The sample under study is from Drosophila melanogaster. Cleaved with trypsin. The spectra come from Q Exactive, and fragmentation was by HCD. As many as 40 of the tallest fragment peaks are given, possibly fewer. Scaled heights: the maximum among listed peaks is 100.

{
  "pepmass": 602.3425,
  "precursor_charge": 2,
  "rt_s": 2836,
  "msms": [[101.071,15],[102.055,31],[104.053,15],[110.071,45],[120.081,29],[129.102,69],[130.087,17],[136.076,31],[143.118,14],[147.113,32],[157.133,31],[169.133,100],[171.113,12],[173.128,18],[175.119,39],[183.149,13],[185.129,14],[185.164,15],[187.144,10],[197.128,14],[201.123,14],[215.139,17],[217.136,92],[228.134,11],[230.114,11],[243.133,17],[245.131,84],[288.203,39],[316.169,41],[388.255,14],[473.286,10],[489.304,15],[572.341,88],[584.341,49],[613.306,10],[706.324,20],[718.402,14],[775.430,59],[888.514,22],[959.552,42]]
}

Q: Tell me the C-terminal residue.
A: K = lysine.

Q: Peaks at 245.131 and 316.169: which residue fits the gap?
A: A gap of 71.038 fits alanine (A), residue mass 71.037.

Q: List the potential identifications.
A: LMAIGTQTGALK
Estimated confidence: 99%
Other contenders: -

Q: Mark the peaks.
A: imm Q 101.071, imm M 104.053, y1-H2O 129.102, y1-NH3 130.087, y1 147.113, a2 217.136, internal-TGA 230.114, b2 245.131, b3 316.169, y4 388.255, y5 489.304, y7 718.402, y8 775.430, y9 888.514, y10 959.552

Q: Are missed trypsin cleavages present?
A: It has none.

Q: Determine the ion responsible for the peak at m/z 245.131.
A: It is b2 at m/z 245.131: the first 2 residues (LM), charge 1+.

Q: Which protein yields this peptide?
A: Lethal(2) giant larvae protein (l(2)gl, P08111), residues 49 to 60.